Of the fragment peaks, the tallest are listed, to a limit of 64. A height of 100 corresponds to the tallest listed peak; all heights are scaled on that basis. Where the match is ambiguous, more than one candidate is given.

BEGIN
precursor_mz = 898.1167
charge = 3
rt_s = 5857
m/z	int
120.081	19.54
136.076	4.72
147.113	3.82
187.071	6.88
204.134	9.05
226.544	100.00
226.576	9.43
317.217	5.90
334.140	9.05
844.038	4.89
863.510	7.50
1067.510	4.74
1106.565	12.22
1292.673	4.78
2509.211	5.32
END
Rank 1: GEFFQEASHLQQAINEAYAAGLIGK
Estimated probability: 90%
Theoretical neutral mass: 2691.3293 Da
Matched intensity: 28%
Bonds covered: 5 of 24
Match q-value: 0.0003
Neutral mass: 2691.328 Da
Fragment annotation: 120.081 [immonium F] | 334.140 [b3+] | 204.134 [y2+] | 187.071 [b2+] | 317.217 [y3+] | 136.076 [immonium Y] | 147.113 [y1+]

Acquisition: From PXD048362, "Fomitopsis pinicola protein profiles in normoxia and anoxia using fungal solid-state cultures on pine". Sample organism: Fomitopsis pinicola. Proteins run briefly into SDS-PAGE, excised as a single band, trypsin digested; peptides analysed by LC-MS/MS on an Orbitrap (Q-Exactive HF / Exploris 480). The protease here was trypsin. Spectrometer: Orbitrap Exploris 480.